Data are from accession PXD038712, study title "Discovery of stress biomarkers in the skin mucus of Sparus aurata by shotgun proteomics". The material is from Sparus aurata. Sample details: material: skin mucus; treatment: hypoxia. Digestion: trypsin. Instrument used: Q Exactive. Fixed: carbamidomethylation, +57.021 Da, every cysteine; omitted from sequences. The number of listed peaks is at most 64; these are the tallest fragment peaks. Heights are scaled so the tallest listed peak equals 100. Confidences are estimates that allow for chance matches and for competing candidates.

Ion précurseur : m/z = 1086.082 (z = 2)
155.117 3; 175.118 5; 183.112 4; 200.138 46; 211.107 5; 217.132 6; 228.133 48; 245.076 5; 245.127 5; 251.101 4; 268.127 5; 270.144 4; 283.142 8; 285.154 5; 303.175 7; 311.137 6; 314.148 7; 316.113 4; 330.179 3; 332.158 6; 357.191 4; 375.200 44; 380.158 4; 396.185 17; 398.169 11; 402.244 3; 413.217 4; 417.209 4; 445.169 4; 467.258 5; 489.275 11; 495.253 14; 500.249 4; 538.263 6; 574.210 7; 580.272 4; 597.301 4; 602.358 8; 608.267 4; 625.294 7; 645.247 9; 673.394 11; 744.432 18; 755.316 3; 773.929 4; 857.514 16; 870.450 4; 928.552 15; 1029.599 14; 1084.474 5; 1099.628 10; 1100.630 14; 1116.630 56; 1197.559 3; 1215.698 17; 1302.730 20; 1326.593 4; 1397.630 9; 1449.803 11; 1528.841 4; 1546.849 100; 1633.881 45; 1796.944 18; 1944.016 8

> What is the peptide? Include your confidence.
NIFYSPFSVSTALAALSVGAR
Estimated confidence: 0.99
Alternative assignments: nothing close

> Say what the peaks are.
1546.849	y_16
1116.630	y_12
228.133	b_2
200.138	a_2
1633.881	y_17
375.200	b_3
1302.730	y_14
1796.944	y_18
744.432	y_8
1215.698	y_13
857.514	y_9
928.552	y_10
1029.599	y_11
489.275	y_5
673.394	y_7
1449.803	y_15
398.169	internal FYS
602.358	y_6
283.142	internal FY-CO
1944.016	y_19
314.148	internal SPF-H2O
303.175	y_3
625.294	b_5
217.132	internal PF-CO
311.137	internal FY
538.263	b_4
332.158	internal SPF
245.127	internal PF
175.118	y_1
211.107	b_2-NH3
773.929	y_16^2+
251.101	internal YS
380.158	internal FYS-H2O
357.191	b_3-H2O
1528.841	y_16-H2O
597.301	a_5
608.267	b_5-NH3
402.244	y_4

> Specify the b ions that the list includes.
b2, b3, b4 and b5.

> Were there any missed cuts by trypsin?
There are none.

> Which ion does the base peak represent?
Identity of m/z 1546.849: y_16 - the last 16 residues (PFSVSTALAALSVGAR), charge 1+.

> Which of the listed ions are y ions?
y1, y3, y4, y5, y6, y7, y8, y9, y10, y11, y12, y13, y14, y15, y16, y17, y18 and y19.